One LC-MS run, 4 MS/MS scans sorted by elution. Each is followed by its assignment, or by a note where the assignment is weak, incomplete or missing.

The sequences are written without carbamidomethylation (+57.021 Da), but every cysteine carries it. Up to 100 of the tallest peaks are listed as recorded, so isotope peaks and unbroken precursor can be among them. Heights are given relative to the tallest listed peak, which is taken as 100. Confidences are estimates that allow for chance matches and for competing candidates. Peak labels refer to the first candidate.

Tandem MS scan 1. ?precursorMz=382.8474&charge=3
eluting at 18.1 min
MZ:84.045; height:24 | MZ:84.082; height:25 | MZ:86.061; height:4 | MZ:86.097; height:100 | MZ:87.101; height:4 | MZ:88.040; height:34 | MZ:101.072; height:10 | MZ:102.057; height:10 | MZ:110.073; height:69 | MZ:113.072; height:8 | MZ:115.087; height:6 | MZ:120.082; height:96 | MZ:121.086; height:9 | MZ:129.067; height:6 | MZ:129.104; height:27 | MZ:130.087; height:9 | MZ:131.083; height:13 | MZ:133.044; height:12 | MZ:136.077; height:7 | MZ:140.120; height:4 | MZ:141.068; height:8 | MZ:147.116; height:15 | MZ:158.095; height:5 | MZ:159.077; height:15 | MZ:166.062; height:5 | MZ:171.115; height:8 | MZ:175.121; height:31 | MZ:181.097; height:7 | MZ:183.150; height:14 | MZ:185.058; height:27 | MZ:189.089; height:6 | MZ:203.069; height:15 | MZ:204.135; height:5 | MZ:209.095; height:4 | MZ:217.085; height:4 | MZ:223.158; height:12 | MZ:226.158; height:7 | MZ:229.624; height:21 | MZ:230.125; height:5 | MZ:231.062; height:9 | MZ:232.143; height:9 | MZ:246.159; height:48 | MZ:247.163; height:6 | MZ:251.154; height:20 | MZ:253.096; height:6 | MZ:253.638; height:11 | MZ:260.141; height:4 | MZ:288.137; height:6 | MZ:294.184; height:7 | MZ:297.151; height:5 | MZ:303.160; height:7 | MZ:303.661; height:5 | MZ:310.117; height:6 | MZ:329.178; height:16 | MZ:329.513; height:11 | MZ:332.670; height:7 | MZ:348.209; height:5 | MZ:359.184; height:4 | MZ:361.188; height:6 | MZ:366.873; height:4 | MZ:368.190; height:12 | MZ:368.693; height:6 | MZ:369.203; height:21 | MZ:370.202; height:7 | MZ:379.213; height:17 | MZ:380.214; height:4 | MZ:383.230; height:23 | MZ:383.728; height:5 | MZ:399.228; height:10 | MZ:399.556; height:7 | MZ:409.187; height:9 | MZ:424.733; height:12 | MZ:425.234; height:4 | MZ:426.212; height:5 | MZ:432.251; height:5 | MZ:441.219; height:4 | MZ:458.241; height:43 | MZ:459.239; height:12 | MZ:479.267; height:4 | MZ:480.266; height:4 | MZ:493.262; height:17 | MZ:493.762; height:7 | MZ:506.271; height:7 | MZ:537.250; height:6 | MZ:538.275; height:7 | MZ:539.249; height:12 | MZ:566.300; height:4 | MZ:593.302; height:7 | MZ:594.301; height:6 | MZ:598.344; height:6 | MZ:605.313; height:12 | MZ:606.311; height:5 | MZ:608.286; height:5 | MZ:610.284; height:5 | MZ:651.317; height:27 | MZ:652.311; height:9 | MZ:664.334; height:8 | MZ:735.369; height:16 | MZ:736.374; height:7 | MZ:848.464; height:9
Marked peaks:
  84.05 imm. Q-NH3
  88.04 a1
  101.07 imm. Q
  110.07 imm. H
  120.08 imm. F
  121.09 imm. F iso1
  133.04 imm. C(cam)
  158.10 y1-NH3
  175.12 y1
  232.14 y2
  253.10 b2
  310.12 b3
  379.21 y3
  380.21 y3 iso1
  409.19 b4
  537.25 b5
  539.25 y4
  608.29 b6
  610.28 y5
Likeliest peptide: DHGVQACFGR (confidence 98%)

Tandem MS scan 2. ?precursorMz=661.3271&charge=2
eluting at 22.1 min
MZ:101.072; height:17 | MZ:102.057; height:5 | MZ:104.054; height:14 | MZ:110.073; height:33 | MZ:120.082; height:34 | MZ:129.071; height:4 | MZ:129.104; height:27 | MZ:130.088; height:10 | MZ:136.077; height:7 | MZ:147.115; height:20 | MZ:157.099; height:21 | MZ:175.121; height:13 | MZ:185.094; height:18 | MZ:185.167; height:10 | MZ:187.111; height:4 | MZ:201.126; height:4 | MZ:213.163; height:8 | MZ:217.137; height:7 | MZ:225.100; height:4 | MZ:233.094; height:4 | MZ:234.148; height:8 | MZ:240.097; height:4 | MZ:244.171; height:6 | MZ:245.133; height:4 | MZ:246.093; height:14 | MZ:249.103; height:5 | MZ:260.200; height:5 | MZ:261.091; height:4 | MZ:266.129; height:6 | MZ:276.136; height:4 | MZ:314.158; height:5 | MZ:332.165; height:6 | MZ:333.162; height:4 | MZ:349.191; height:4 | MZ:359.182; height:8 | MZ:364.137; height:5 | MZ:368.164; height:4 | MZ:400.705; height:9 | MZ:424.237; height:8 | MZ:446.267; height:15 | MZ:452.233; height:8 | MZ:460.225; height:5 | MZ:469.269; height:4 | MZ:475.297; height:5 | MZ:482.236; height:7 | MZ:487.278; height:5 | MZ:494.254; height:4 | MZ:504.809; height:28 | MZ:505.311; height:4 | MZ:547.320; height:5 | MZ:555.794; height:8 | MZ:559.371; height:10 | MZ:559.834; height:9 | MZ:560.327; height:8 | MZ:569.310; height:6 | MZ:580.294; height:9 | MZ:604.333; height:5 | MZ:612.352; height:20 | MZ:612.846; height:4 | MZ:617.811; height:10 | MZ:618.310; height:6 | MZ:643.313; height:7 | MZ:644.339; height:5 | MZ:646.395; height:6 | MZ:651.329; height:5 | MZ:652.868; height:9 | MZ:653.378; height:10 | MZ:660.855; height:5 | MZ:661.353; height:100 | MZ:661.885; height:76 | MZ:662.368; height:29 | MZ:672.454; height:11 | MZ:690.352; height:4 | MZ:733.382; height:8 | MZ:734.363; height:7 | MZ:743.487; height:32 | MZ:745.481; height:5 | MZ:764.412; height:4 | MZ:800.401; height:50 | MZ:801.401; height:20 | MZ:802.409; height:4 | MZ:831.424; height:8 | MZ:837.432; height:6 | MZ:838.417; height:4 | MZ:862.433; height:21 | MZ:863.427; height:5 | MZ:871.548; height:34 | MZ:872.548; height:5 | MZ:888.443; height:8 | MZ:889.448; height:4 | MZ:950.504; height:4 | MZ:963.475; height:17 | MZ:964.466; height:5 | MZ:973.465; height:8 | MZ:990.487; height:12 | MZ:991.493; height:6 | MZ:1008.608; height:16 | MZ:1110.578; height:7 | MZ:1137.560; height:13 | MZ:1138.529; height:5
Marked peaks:
  101.07 imm. Q
  102.06 imm. E
  120.08 imm. F
  129.10 y1-H2O
  130.09 y1-NH3
  147.12 y1
  157.10 a2
  185.09 b2
  260.20 y2
  314.16 b3-H2O
  332.17 b3
  460.23 b4
  475.30 y5
  604.33 y6
  617.81 y11^2
  618.31 y11^2 iso1
  733.38 y7
  862.43 y8
  973.47 y9-NH3
  990.49 y9
  991.49 y9 iso1
  1137.56 y10
Likeliest peptide: SPFQEEEGSALK (confidence 99%)

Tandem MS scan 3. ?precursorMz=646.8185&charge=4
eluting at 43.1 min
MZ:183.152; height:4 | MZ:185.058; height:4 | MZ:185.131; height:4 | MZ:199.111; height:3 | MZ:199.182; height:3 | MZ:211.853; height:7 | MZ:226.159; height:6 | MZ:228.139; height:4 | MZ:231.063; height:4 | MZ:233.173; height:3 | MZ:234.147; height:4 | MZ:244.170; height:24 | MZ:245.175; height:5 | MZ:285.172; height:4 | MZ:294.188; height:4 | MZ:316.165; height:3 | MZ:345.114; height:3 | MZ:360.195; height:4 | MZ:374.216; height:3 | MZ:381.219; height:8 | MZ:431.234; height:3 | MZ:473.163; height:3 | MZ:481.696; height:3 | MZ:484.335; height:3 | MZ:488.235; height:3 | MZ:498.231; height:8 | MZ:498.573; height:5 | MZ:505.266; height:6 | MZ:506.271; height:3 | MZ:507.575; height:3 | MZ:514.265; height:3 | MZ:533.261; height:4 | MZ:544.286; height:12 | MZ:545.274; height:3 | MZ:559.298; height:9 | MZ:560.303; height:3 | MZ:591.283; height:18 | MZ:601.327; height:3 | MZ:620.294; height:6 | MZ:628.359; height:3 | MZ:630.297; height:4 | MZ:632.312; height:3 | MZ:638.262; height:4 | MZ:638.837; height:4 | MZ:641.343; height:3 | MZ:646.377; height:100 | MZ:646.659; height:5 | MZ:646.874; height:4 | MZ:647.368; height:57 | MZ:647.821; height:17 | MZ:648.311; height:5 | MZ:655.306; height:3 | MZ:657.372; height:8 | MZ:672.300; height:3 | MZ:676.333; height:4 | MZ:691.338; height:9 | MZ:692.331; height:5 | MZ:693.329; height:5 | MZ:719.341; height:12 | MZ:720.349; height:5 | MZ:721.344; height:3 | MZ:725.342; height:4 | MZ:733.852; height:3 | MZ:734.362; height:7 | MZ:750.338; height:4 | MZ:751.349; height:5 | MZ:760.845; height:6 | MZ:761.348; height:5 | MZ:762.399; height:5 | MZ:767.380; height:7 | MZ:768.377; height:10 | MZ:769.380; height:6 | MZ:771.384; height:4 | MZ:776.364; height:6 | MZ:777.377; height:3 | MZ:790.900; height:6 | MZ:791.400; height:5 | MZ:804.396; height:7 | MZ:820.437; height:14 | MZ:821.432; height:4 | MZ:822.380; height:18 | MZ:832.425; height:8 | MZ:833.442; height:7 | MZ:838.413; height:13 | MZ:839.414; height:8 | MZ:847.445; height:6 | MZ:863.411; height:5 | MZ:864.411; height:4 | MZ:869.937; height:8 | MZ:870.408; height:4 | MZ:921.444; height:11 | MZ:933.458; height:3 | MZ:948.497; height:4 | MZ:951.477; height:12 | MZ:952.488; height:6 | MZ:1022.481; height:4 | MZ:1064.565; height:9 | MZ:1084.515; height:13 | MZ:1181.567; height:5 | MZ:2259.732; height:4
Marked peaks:
  185.13 b2
  316.17 b3
  488.24 y4-NH3
  505.27 y4
  506.27 y4 iso1
  507.58 b13^3
  559.30 b5
  560.30 b5 iso1
  601.33 y10^2
  620.29 y5
  691.34 y6
  760.85 b13^2
  761.35 b13^2 iso1
  771.38 b7
  838.41 y21^3
  933.46 y8-H2O
  951.48 y8
  952.49 y8 iso1
  1064.57 y9
Likeliest peptide: AIMKDPDDHTVCHLLFAN[Deamidated]QTEK (confidence 90%)

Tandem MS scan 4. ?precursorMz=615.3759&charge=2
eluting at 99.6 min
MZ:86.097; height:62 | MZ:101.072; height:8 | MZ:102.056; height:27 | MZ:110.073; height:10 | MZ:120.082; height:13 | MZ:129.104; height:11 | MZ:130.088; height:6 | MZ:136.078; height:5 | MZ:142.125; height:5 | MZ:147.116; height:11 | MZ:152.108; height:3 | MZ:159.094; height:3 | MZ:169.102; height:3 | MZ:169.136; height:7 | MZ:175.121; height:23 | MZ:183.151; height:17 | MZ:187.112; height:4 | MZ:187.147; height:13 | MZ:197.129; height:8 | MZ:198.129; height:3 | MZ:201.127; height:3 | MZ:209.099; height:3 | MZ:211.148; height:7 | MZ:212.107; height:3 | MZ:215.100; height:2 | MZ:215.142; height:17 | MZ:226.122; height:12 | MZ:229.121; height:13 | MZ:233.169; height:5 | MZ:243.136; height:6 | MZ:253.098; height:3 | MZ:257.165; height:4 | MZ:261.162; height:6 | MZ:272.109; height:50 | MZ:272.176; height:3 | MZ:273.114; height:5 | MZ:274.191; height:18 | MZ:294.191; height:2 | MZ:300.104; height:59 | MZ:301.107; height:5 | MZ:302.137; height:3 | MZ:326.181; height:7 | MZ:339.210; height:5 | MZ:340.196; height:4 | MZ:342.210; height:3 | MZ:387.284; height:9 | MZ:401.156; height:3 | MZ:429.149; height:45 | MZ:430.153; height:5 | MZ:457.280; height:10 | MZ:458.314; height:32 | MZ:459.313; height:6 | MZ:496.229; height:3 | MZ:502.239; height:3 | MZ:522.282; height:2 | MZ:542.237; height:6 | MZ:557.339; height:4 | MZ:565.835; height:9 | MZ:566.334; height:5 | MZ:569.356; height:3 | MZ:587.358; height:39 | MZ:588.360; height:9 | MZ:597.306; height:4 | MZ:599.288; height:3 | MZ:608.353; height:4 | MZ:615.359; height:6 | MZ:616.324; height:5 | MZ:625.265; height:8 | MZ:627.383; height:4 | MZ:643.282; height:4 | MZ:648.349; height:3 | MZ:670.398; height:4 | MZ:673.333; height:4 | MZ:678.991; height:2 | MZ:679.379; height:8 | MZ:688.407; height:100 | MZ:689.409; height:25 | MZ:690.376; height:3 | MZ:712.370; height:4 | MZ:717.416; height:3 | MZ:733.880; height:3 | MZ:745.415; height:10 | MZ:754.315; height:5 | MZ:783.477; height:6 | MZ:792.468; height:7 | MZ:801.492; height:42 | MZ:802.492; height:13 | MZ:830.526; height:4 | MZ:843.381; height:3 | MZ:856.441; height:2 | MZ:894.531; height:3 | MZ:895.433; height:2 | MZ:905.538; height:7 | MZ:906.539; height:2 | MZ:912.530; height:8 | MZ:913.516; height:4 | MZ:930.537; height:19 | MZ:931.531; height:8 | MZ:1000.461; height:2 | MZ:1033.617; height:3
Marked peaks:
  86.10 imm. L/I
  101.07 imm. Q
  120.08 imm. F
  129.10 y1-H2O
  130.09 y1-NH3
  147.12 y1
  169.14 a2
  197.13 b2
  340.20 y6^2
  565.84 y10^2
  566.33 y10^2 iso1
  608.35 y5
  679.38 y6
  792.47 y7
  905.54 y8
  906.54 y8 iso1
  1033.62 y9
Likeliest peptide: VPQIIAFLNSK (confidence 55%); anything else (confidence 45%)

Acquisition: Sample from Homo sapiens. The sample: strain: HK-2; material: cells; treatment: sodium oxalate. Peptides were produced with trypsin as the protease. Instrument and fragmentation method: Q Exactive, HCD.